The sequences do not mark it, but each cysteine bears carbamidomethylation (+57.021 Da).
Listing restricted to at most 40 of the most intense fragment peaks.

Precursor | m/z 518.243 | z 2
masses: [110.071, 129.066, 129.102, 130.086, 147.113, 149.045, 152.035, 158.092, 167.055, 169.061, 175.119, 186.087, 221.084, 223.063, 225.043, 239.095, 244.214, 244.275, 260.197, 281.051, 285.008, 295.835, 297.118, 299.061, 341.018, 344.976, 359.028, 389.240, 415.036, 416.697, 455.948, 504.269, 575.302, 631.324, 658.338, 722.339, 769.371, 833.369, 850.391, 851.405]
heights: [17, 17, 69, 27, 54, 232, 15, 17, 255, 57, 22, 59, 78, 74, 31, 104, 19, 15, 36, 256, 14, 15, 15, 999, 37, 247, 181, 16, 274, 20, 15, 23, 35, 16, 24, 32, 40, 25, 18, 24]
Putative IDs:
1. GQQM(+15.99)ADELK (prob. 90%)
Modifications: oxidation on M4
Calculated mass: 1034.4703 Da
Explained intensity: 15%
Bonds covered: 7 of 8
Protein: small monomeric GTPase (EHI_190440, C4M9T7)
Protein's organism: Entamoeba histolytica
Precursor neutral mass: 1034.471 Da
Residues whose order the peaks leave open: G1-Q2
Matched peaks:
129.102,y1-H2O
186.087,b2
169.061,b2-NH3
147.113,y1
260.197,y2
575.302,y5
722.339,y6
130.086,y1-NH3
833.369,y7-NH3
658.338,y6-CH4SO
504.269,y4
416.697,y7-H2O²⁺
850.391,y7
158.092,a2
389.240,y3
297.118,b3-NH3

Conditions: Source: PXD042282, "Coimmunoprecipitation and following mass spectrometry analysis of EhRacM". organism=Entamoeba histolytica HM-1:IMSS. The sample: strain: HM-1:IMSS; material: trophozoites; genotype: HA-EhRacM overexpression; treatment: DSP crosslinking; medium: BIS medium; extract: anti-HA co-immunoprecipitation eluate. Proteins were cut into peptides with trypsin. The instrument was Orbitrap Fusion Lumos.